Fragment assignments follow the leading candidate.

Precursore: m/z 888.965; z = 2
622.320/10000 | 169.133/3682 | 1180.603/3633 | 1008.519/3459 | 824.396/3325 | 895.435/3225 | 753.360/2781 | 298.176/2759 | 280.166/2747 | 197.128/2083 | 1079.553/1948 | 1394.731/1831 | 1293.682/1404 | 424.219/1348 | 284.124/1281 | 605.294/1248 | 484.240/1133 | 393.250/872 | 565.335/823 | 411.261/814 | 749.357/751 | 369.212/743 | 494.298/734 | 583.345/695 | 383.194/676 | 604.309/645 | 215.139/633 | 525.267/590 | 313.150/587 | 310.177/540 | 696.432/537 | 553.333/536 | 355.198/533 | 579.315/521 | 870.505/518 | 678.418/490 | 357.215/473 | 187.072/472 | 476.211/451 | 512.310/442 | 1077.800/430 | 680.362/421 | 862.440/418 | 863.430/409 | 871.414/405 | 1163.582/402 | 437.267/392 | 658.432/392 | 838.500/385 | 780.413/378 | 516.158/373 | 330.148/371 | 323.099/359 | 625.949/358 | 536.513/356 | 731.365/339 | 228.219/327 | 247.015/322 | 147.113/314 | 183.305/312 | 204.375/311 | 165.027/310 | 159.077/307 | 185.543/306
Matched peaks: [(147.113, "y1"), (159.077, "a2"), (169.133, "PV-CO internal"), (187.072, "b2"), (197.128, "PV internal"), (215.139, "TL internal"), (280.166, "PVT-H2O internal"), (284.124, "b3"), (298.176, "PVT internal"), (310.177, "y2"), (313.150, "PTN internal"), (330.148, "MPT internal"), (355.198, "a4"), (357.215, "TALA internal"), (383.194, "b4"), (411.261, "PVTL internal"), (424.219, "y3"), (476.211, "PTNY internal"), (484.240, "b5"), (512.310, "PVTLT internal"), (525.267, "y4"), (579.315, "b6-H2O"), (583.345, "PVTLTA internal"), (604.309, "y5-H2O"), (605.294, "y5-NH3"), (622.320, "y5"), (680.362, "b7-H2O"), (753.360, "y6"), (824.396, "y7"), (895.435, "y8"), (1008.519, "y9"), (1079.553, "y10"), (1163.582, "y11-NH3"), (1180.603, "y11"), (1293.682, "y12"), (1394.731, "y13")]
Best candidate: GEPVTLTALAAMPTNYK - 0.99
Share of listed intensity explained: 82%; Cleavages seen: 15 of 16; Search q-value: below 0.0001; Measured neutral mass: 1775.915 Da

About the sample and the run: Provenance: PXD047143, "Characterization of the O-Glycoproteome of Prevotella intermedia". Sample from Prevotella intermedia ATCC 25611 = DSM 20706. The peptides result from digestion with trypsin. Acquisition was done on Orbitrap Fusion Lumos.